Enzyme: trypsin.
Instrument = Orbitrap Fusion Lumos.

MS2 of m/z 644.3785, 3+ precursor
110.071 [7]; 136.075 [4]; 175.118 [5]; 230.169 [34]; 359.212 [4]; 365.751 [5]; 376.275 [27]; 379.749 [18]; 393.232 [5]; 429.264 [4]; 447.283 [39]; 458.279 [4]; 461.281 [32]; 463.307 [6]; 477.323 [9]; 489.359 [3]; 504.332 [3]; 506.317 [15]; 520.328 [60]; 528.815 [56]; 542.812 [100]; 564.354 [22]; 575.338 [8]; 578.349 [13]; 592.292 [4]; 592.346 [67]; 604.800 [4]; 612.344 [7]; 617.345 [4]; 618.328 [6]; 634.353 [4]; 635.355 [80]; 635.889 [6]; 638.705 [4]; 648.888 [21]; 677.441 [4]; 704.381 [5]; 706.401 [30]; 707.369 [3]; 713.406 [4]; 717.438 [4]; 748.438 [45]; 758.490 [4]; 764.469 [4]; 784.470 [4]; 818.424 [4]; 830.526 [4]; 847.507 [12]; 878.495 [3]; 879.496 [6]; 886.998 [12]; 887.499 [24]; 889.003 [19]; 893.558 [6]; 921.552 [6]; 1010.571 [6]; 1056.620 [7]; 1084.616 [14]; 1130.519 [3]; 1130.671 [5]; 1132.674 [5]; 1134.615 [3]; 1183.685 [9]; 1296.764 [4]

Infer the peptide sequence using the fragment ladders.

Neutral mass 1930.114 Da (precursor m/z 644.3785, 3+).

y series, reading in from the C-terminus, initial value water plus a proton (19.018):
y1 376.275: +357.257 = K(+229.16)
y2 463.307: +87.032 = S
y3 520.328: +57.021 = G
y4 635.355: +115.027 = a gap consistent with D
y5 748.438: +113.083 = L/I
y6 847.507: +99.069 = V
y7 1010.571: +163.064 = Y
Step from the final y ion to the whole peptide (MH+): 920.55 = an unresolved gap

b ladder (N-terminus first), start = proton (1.007):
b(n) 758.490: +757.483 = an unresolved gap
b(n) 921.552: +163.062 = Y
b(n) 1084.616: +163.064 = Y
b(n) 1183.685: +99.069 = V
b(n) 1296.764: +113.079 = L/I

These steps get as far as [757.483 Da]YYVL[115.027 Da]GSK[+229.1629], leaving the gaps open. Leu and Ile weigh the same, so both are written L.

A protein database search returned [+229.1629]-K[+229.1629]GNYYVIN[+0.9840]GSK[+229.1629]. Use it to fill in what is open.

The gap of 757.483 is [+229.1629]-K[+229.1629]GN, calculated 757.485.
The gap of 115.027 is N[+0.9840], calculated 115.027.
Calculated mass 1930.113 Da; observed 1930.114 Da.

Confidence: almost certain, 99%
Peaks accounted for:
b5^2: 542.812
y4: 635.355
b6^2: 592.346
y3: 520.328
y5: 748.438
intact tag: 230.169
b4^2: 461.281
b8^2: 706.401
y1: 376.275
b7^2: 648.888
b3^2: 379.749
b5: 1084.616
y6: 847.507
b6: 1183.685
a5: 1056.620
y2: 463.307
y4-NH3: 618.328
b4: 921.552
a4: 893.558
y7: 1010.571
b3: 758.490
Imm-Y: 136.075
p-NH3^3: 638.705
y4-H2O: 617.345
b7: 1296.764